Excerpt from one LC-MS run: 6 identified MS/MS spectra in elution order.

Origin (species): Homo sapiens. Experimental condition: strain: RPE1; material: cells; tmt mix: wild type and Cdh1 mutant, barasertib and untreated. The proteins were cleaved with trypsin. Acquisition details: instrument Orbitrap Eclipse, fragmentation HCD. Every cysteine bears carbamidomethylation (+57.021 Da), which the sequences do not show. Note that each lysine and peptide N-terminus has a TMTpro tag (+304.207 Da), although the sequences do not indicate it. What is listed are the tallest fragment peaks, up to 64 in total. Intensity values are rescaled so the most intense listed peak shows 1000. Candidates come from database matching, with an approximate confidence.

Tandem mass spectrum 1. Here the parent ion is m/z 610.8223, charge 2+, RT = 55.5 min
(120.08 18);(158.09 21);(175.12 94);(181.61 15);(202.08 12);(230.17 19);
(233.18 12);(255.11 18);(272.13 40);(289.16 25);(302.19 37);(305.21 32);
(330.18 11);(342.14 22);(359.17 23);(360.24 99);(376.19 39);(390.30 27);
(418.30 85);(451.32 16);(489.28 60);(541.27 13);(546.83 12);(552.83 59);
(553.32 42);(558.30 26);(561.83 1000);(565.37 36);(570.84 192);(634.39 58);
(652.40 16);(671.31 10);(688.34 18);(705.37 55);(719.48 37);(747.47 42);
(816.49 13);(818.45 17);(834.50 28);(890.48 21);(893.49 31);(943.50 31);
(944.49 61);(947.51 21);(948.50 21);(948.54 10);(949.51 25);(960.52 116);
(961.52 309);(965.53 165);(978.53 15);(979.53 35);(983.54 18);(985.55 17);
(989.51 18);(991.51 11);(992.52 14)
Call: LFS(ph)ISNR, 0.99
Organism: Homo sapiens
Stretches of unproven order: none
Identified fragments:
(120.08 18) <imm F>;(158.09 21) <y1-NH3>;(175.12 94) <y1>;(181.61 15) <?>;(202.08 12) <int(SN)>;(230.17 19) <?>;
(233.18 12) <?>;(255.11 18) <?>;(272.13 40) <y2-NH3>;(289.16 25) <y2>;(302.19 37) <?>;(305.21 32) <intact tag>;
(330.18 11) <?>;(342.14 22) <?>;(359.17 23) <y3-NH3>;(360.24 99) <?>;(376.19 39) <y3>;(390.30 27) <a1>;
(418.30 85) <b1>;(451.32 16) <?>;(489.28 60) <y4>;(541.27 13) <?>;(546.83 12) <?>;(552.83 59) <?>;
(553.32 42) <?>;(558.30 26) <y5-H3PO4>;(561.83 1000) <precursor-H3PO4 2+>;(565.37 36) <b2>;(570.84 192) <?>;(634.39 58) <b3-H3PO4>;
(652.40 16) <?>;(671.31 10) <?>;(688.34 18) <?>;(705.37 55) <y6-H3PO4>;(719.48 37) <?>;(747.47 42) <b4-H3PO4>;
(816.49 13) <?>;(818.45 17) <?>;(834.50 28) <b5-H3PO4>;(890.48 21) <?>;(893.49 31) <?>;(943.50 31) <?>;
(944.49 61) <?>;(947.51 21) <?>;(948.50 21) <?>;(948.54 10) <b6-H3PO4>;(949.51 25) <?>;(960.52 116) <?>;
(961.52 309) <?>;(965.53 165) <?>;(978.53 15) <?>;(979.53 35) <?>;(983.54 18) <?>;(985.55 17) <?>;
(989.51 18) <?>;(991.51 11) <?>;(992.52 14) <?>

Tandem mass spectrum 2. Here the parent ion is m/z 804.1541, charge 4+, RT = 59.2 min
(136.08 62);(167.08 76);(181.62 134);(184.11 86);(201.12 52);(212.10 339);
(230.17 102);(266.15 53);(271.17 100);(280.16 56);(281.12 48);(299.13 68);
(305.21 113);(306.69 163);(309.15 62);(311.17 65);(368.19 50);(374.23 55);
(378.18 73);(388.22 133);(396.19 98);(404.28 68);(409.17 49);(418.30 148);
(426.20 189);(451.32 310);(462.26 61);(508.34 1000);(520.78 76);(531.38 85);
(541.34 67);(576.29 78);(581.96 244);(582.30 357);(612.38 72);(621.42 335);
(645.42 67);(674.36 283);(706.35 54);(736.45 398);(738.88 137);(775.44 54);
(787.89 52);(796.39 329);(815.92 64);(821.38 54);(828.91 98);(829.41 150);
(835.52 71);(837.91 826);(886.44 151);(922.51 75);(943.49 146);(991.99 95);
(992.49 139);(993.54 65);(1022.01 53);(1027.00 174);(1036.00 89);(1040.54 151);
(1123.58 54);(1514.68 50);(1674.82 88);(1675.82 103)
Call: LLNSTNREDEDT(ph)PPNSPNVDLGK, 0.99
Organism: Homo sapiens
Stretches of unproven order: S4-D9, T12-N18
Identified fragments:
(136.08 62) <?>;(167.08 76) <?>;(181.62 134) <?>;(184.11 86) <int(PN-CO)>;(201.12 52) <?>;(212.10 339) <int(PN)>;
(230.17 102) <?>;(266.15 53) <?>;(271.17 100) <?>;(280.16 56) <?>;(281.12 48) <int(PNS-H2O)>;(299.13 68) <int(PNS)>;
(305.21 113) <intact tag>;(306.69 163) <?>;(309.15 62) <int(PPN)>;(311.17 65) <int(PNV)>;(368.19 50) <?>;(374.23 55) <?>;
(378.18 73) <?>;(388.22 133) <?>;(396.19 98) <int(PPNS)>;(404.28 68) <?>;(409.17 49) <?>;(418.30 148) <b1>;
(426.20 189) <int(PNVD)>;(451.32 310) <y1>;(462.26 61) <?>;(508.34 1000) <y2>;(520.78 76) <?>;(531.38 85) <b2>;
(541.34 67) <?>;(576.29 78) <?>;(581.96 244) <?>;(582.30 357) <?>;(612.38 72) <?>;(621.42 335) <y3>;
(645.42 67) <b3>;(674.36 283) <b9 2+>;(706.35 54) <?>;(736.45 398) <y4>;(738.88 137) <b10 2+>;(775.44 54) <?>;
(787.89 52) <b11-NH3 2+>;(796.39 329) <b11 2+>;(815.92 64) <?>;(821.38 54) <?>;(828.91 98) <?>;(829.41 150) <?>;
(835.52 71) <y5>;(837.91 826) <b12-H3PO4 2+>;(886.44 151) <b13-H3PO4 2+>;(922.51 75) <?>;(943.49 146) <?>;(991.99 95) <b15-H3PO4 2+>;
(992.49 139) <b15-H3PO4 2+ isotope>;(993.54 65) <?>;(1022.01 53) <?>;(1027.00 174) <?>;(1036.00 89) <?>;(1040.54 151) <?>;
(1123.58 54) <?>;(1514.68 50) <?>;(1674.82 88) <b12-H3PO4>;(1675.82 103) <b12-H3PO4 isotope>

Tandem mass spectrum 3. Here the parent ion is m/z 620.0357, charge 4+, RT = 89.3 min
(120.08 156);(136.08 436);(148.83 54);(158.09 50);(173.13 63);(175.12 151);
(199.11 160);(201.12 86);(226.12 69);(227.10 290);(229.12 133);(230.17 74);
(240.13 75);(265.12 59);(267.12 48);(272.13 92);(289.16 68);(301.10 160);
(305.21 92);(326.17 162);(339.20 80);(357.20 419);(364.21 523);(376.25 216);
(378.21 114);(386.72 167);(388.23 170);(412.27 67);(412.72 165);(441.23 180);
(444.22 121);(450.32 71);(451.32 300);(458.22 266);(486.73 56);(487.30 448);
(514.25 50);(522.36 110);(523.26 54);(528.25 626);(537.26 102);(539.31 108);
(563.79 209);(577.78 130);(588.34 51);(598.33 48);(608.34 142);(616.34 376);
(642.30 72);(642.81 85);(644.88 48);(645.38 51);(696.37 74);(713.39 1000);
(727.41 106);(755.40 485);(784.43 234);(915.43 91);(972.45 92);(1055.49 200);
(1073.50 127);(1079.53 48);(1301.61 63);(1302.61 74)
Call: AYS(ph)FCGTVEYMAPEVVNR, 0.99
Stretches of unproven order: S3-M11
Identified fragments:
(120.08 156) <imm F>;(136.08 436) <imm Y>;(148.83 54) <?>;(158.09 50) <y1-NH3>;(173.13 63) <int(TV-CO)>;(175.12 151) <y1>;
(199.11 160) <int(PE-CO)>;(201.12 86) <int(TV)>;(226.12 69) <?>;(227.10 290) <int(PE)>;(229.12 133) <int(VE)>;(230.17 74) <?>;
(240.13 75) <?>;(265.12 59) <?>;(267.12 48) <?>;(272.13 92) <y2-NH3>;(289.16 68) <y2>;(301.10 160) <?>;
(305.21 92) <intact tag>;(326.17 162) <int(PEV)>;(339.20 80) <?>;(357.20 419) <y6 2+>;(364.21 523) <?>;(376.25 216) <b1>;
(378.21 114) <?>;(386.72 167) <?>;(388.23 170) <y3>;(412.27 67) <?>;(412.72 165) <?>;(441.23 180) <?>;
(444.22 121) <?>;(450.32 71) <?>;(451.32 300) <?>;(458.22 266) <?>;(486.73 56) <?>;(487.30 448) <y4>;
(514.25 50) <?>;(522.36 110) <?>;(523.26 54) <?>;(528.25 626) <?>;(537.26 102) <?>;(539.31 108) <b2>;
(563.79 209) <?>;(577.78 130) <?>;(588.34 51) <?>;(598.33 48) <y5-H2O>;(608.34 142) <b3-H3PO4>;(616.34 376) <y5>;
(642.30 72) <?>;(642.81 85) <?>;(644.88 48) <?>;(645.38 51) <?>;(696.37 74) <y6-NH3>;(713.39 1000) <y6>;
(727.41 106) <?>;(755.40 485) <b4-H3PO4>;(784.43 234) <y7>;(915.43 91) <b5-H3PO4>;(972.45 92) <b6-H3PO4>;(1055.49 200) <?>;
(1073.50 127) <b7-H3PO4>;(1079.53 48) <?>;(1301.61 63) <b9-H3PO4>;(1302.61 74) <b9-H3PO4 isotope>

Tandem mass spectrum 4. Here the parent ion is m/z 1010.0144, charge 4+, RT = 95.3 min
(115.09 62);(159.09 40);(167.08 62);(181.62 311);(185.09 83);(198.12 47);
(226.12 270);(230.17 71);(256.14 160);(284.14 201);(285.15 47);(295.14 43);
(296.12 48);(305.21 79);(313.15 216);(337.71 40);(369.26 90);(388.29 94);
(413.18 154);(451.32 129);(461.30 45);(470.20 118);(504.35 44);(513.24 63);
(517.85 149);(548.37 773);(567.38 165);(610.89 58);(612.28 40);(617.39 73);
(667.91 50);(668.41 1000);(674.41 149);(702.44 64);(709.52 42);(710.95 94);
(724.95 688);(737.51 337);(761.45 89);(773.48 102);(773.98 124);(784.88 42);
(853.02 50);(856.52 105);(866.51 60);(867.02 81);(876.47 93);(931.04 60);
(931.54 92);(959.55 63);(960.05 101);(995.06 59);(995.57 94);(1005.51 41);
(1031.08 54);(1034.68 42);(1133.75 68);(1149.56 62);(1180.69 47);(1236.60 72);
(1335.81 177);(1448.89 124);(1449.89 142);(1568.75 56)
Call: KPSLVSDLPWEGAAPQSPSFSGSEDSGS(ph)PK, 0.99
Organism: Homo sapiens
Stretches of unproven order: P2-S3, A14-S28
Identified fragments:
(115.09 62) <?>;(159.09 40) <imm W>;(167.08 62) <int(PS-H2O)>;(181.62 311) <?>;(185.09 83) <int(PS)>;(198.12 47) <int(PQ-CO)>;
(226.12 270) <int(PQ)>;(230.17 71) <?>;(256.14 160) <int(PW-CO)>;(284.14 201) <int(PW)>;(285.15 47) <?>;(295.14 43) <int(PQS-H2O)>;
(296.12 48) <?>;(305.21 79) <intact tag>;(313.15 216) <int(PQS)>;(337.71 40) <y4-H3PO4 2+>;(369.26 90) <b1 2+>;(388.29 94) <?>;
(413.18 154) <int(PWE)>;(451.32 129) <y1>;(461.30 45) <b3 2+>;(470.20 118) <int(PWEG)>;(504.35 44) <?>;(513.24 63) <?>;
(517.85 149) <b4 2+>;(548.37 773) <y2>;(567.38 165) <b5 2+>;(610.89 58) <b6 2+>;(612.28 40) <int(PWEGAA)>;(617.39 73) <y3-H3PO4>;
(667.91 50) <?>;(668.41 1000) <b7 2+>;(674.41 149) <y4-H3PO4>;(702.44 64) <?>;(709.52 42) <a1>;(710.95 94) <?>;
(724.95 688) <b8 2+>;(737.51 337) <b1>;(761.45 89) <y5-H3PO4>;(773.48 102) <b9 2+>;(773.98 124) <b9 2+ isotope>;(784.88 42) <?>;
(853.02 50) <?>;(856.52 105) <?>;(866.51 60) <b10 2+>;(867.02 81) <b10 2+ isotope>;(876.47 93) <y6-H3PO4>;(931.04 60) <b11 2+>;
(931.54 92) <b11 2+ isotope>;(959.55 63) <b12 2+>;(960.05 101) <b12 2+ isotope>;(995.06 59) <b13 2+>;(995.57 94) <b13 2+ isotope>;(1005.51 41) <precursor-H2O 4+>;
(1031.08 54) <?>;(1034.68 42) <b4>;(1133.75 68) <b5>;(1149.56 62) <y9-H3PO4>;(1180.69 47) <?>;(1236.60 72) <y10-H3PO4>;
(1335.81 177) <b7>;(1448.89 124) <b8>;(1449.89 142) <b8 isotope>;(1568.75 56) <?>

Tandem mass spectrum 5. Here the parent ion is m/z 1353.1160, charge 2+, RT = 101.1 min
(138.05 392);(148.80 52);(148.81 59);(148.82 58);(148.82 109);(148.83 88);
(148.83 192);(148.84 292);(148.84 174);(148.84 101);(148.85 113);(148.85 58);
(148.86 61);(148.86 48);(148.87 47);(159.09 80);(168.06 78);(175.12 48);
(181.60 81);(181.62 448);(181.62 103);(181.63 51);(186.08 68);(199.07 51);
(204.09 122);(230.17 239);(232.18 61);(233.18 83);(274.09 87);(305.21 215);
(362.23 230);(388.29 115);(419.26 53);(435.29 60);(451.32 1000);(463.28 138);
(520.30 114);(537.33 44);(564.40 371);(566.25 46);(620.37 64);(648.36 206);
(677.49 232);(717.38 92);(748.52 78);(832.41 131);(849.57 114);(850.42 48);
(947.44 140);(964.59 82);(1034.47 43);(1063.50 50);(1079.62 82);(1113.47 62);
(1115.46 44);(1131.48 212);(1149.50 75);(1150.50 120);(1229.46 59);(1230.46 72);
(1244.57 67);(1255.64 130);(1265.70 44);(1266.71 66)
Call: GTGQS(ph)DDS(ph)DIWDDTALIK, 0.99
Organism: Homo sapiens
Stretches of unproven order: S5-I10
Identified fragments:
(138.05 392) <?>;(148.80 52) <?>;(148.81 59) <?>;(148.82 58) <?>;(148.82 109) <?>;(148.83 88) <?>;
(148.83 192) <?>;(148.84 292) <?>;(148.84 174) <?>;(148.84 101) <?>;(148.85 113) <?>;(148.85 58) <?>;
(148.86 61) <?>;(148.86 48) <?>;(148.87 47) <?>;(159.09 80) <imm W>;(168.06 78) <?>;(175.12 48) <?>;
(181.60 81) <?>;(181.62 448) <?>;(181.62 103) <?>;(181.63 51) <?>;(186.08 68) <?>;(199.07 51) <?>;
(204.09 122) <?>;(230.17 239) <?>;(232.18 61) <?>;(233.18 83) <?>;(274.09 87) <?>;(305.21 215) <intact tag>;
(362.23 230) <b1>;(388.29 115) <?>;(419.26 53) <?>;(435.29 60) <a2>;(451.32 1000) <y1>;(463.28 138) <b2>;
(520.30 114) <b3>;(537.33 44) <?>;(564.40 371) <y2>;(566.25 46) <?>;(620.37 64) <a4>;(648.36 206) <b4>;
(677.49 232) <y3>;(717.38 92) <b5-H3PO4>;(748.52 78) <y4>;(832.41 131) <b6-H3PO4>;(849.57 114) <y5>;(850.42 48) <?>;
(947.44 140) <b7-H3PO4>;(964.59 82) <y6>;(1034.47 43) <?>;(1063.50 50) <?>;(1079.62 82) <y7>;(1113.47 62) <?>;
(1115.46 44) <?>;(1131.48 212) <?>;(1149.50 75) <?>;(1150.50 120) <?>;(1229.46 59) <b9-H3PO4>;(1230.46 72) <b9-H3PO4 isotope>;
(1244.57 67) <?>;(1255.64 130) <?>;(1265.70 44) <y8>;(1266.71 66) <y8 isotope>

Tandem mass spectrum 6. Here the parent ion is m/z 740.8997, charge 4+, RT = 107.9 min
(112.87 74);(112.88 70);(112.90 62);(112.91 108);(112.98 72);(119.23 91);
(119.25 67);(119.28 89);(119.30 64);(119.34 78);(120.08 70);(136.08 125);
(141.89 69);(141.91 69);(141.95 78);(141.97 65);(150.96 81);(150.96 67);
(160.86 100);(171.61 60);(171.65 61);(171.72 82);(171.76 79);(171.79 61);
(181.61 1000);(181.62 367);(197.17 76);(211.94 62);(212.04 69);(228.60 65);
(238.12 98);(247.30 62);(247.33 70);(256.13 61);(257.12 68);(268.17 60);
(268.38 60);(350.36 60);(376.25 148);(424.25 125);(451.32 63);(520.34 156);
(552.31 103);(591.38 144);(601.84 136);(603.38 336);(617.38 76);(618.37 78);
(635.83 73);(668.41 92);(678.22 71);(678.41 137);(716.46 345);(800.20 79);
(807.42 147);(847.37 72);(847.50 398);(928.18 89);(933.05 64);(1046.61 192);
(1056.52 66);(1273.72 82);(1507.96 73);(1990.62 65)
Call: AVQLMQQVASNGATLPSALSAS(ph)K, 0.90
Organism: Homo sapiens
Stretches of unproven order: V2-Q3, Q6-A9, S10-S22
Identified fragments:
(112.87 74) <?>;(112.88 70) <?>;(112.90 62) <?>;(112.91 108) <?>;(112.98 72) <?>;(119.23 91) <?>;
(119.25 67) <?>;(119.28 89) <?>;(119.30 64) <?>;(119.34 78) <?>;(120.08 70) <?>;(136.08 125) <?>;
(141.89 69) <?>;(141.91 69) <?>;(141.95 78) <?>;(141.97 65) <?>;(150.96 81) <?>;(150.96 67) <?>;
(160.86 100) <?>;(171.61 60) <?>;(171.65 61) <?>;(171.72 82) <?>;(171.76 79) <?>;(171.79 61) <?>;
(181.61 1000) <?>;(181.62 367) <?>;(197.17 76) <?>;(211.94 62) <?>;(212.04 69) <?>;(228.60 65) <?>;
(238.12 98) <int(PSA-H2O)>;(247.30 62) <?>;(247.33 70) <?>;(256.13 61) <int(PSA)>;(257.12 68) <?>;(268.17 60) <?>;
(268.38 60) <?>;(350.36 60) <?>;(376.25 148) <b1>;(424.25 125) <?>;(451.32 63) <y1>;(520.34 156) <y2-H3PO4>;
(552.31 103) <?>;(591.38 144) <y3-H3PO4>;(601.84 136) <?>;(603.38 336) <b3>;(617.38 76) <?>;(618.37 78) <?>;
(635.83 73) <?>;(668.41 92) <?>;(678.22 71) <?>;(678.41 137) <y4-H3PO4>;(716.46 345) <b4>;(800.20 79) <?>;
(807.42 147) <?>;(847.37 72) <?>;(847.50 398) <b5>;(928.18 89) <?>;(933.05 64) <?>;(1046.61 192) <y8-H3PO4>;
(1056.52 66) <?>;(1273.72 82) <b9>;(1507.96 73) <?>;(1990.62 65) <?>